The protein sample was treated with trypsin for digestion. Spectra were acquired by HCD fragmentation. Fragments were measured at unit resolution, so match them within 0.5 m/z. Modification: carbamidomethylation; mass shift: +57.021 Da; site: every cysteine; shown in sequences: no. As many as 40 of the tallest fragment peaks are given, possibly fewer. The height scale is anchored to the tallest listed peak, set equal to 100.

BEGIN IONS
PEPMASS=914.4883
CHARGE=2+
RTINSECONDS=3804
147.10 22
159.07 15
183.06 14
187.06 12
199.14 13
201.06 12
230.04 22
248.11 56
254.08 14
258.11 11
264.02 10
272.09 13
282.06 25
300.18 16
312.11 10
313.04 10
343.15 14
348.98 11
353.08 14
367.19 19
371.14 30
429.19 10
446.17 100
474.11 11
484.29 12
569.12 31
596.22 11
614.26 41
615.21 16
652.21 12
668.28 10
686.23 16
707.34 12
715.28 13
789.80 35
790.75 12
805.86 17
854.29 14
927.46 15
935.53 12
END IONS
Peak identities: y1+ 147.10; b2-H2O+ 183.06; b2+ 201.06; y2-H2O+ 230.04; y2+ 248.11; b3-H2O+ 254.08; b3+ 272.09; a4+ 343.15; y3+ 348.98; b4-H2O+ 353.08; b4+ 371.14; y4-NH3+ 429.19; y4+ 446.17; b5+ 484.29; y6-H2O+ 596.22; y6+ 614.26; y6+ 13C 615.21; y7+ 715.28
First choice: LSAVISEVVSQTPAPTTQ - 0.99
PTMs: none | Theoretical neutral mass: 1826.9626 Da | Intensity explained: 56% | Order not shown by the fragments: L1-S2, S6-Q11, P13-A14